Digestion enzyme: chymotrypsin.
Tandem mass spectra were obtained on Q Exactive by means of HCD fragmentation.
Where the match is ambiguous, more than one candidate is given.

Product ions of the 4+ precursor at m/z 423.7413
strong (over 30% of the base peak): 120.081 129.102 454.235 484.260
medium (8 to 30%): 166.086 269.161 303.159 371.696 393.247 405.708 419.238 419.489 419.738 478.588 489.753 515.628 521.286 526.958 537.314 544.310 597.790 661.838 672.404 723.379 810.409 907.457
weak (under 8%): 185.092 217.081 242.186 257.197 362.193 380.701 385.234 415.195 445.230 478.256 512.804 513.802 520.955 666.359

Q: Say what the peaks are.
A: y1 +F = 166.09 | y4 +SRK = 537.31 | y4++ = 269.16 | y5 +E = 666.36 | y6 +G = 723.38 | y6++ = 362.19 | y7 +S = 810.41 | y7++ = 405.71 | y8 +P = 907.46 | y8++ = 454.24 | y8+++ = 303.16 | y9++ +A = 489.75 | y11++ +SE = 597.79 | y12++ +K = 661.84 | y13+++ +K = 484.26 | y14+++ +K = 526.96 | b2 +LK = 242.19 | b7++ = 393.25 | b10++ +PSG = 513.80 | y8-H2O++ = 445.23 | p-H2O++++ = 419.24 | p-NH3++++ = 419.49 | internal PS = 185.09 | internal SE = 217.08 | internal KK = 257.20 | F immonium = 120.08 | p-NH3++++ isotope = 419.74

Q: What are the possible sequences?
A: LKKKSEAPSGESRKF
Estimated confidence: firm, 99%

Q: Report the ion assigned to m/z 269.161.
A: m/z 269.161 is identified as y4++, representing the last 4 residues (SRKF), charge 2+.

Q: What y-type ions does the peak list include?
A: y1, y4, y5, y6, y7, y8, y9, y11, y12, y13 and y14.

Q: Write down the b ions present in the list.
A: b2, b7 and b10.